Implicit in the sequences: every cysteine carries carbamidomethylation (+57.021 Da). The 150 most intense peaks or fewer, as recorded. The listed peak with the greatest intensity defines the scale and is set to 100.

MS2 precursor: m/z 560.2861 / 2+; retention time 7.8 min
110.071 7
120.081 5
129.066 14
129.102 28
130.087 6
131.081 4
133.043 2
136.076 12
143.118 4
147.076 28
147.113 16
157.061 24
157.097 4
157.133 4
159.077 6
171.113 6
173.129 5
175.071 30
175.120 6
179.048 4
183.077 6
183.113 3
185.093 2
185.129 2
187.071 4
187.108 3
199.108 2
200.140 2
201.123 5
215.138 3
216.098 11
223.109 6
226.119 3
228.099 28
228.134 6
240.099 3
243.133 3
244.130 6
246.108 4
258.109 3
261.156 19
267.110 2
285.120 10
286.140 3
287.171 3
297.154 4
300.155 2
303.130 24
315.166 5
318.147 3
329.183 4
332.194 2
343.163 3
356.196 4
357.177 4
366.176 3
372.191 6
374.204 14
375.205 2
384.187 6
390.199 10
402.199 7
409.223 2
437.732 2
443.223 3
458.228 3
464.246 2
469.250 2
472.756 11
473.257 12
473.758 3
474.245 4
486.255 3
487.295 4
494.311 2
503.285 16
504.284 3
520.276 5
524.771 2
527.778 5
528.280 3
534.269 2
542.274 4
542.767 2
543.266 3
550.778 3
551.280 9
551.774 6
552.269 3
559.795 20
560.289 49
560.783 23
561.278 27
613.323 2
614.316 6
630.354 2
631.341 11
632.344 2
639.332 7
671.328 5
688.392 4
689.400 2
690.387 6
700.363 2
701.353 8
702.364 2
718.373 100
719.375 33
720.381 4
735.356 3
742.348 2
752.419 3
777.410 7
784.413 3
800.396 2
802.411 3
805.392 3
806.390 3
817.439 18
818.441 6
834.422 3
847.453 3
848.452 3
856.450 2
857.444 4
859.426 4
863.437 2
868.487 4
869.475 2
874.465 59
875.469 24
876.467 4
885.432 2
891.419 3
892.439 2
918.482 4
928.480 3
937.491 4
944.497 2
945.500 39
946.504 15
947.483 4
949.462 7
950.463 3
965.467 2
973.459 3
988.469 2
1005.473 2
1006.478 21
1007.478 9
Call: SSAGVSQLENK, probability 0.99
Chemical formula: C45H78N14O19; Calculated mass: 1118.5568 Da; Precursor error: +0.8 ppm; Explained intensity: 66%; Bonds covered: 9 of 10; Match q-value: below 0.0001; Neutral mass: 1118.558 Da; Order taken from the database: none
Peaks accounted for:
718.373,y6
874.465,y8
560.289,parent²⁺
945.500,y9
719.375,y6 13C
175.071,b2
228.099,b3-H2O
147.076,a2
129.102,y1-H2O
157.061,b2-H2O
875.469,y8 13C
303.130,b4
261.156,y2
817.439,y7
503.285,y4
147.113,y1
946.504,y9 13C
129.066,internal AG
374.204,a5
473.257,y9²⁺
216.098,internal SQ
631.341,y5
285.120,b4-H2O
390.199,y3
551.280,parent-H2O²⁺
701.353,y6-NH3
402.199,b5
372.191,y3-H2O
130.087,y1-NH3
551.774,parent-NH3²⁺
228.134,internal AGV
159.077,internal SA
384.187,b5-H2O
818.441,y7 13C
614.316,y5-NH3
244.130,y2-NH3
315.166,internal VSQ
131.081,internal SA-CO
720.381,y6 13C2
857.444,y8-NH3
246.108,b3
876.467,y8 13C2
329.183,internal SQL
157.097,internal GV
357.177,internal LEN
297.154,internal VSQ-H2O
243.133,internal LE
215.138,internal LE-CO
473.758,y9²⁺ 13C
504.284,y4 13C
458.228,internal SQLE
973.459,b10
486.255,y4-NH3
187.108,internal VS
928.480,y9-NH3
856.450,y8-H2O
375.205,a5 13C
409.223,y7²⁺
464.246,y9-H2O²⁺
632.344,y5 13C
700.363,y6-H2O
437.732,y8²⁺

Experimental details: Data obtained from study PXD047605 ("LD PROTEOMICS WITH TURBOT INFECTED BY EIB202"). organism=Scophthalmus maximus. Sample details: material: liver lipid droplets; time: 48 hours post-injection; treatment: PBS injection (control). The proteins had been digested by trypsin. The mass spectrometer used was Q Exactive HF, with HCD as the fragmentation method.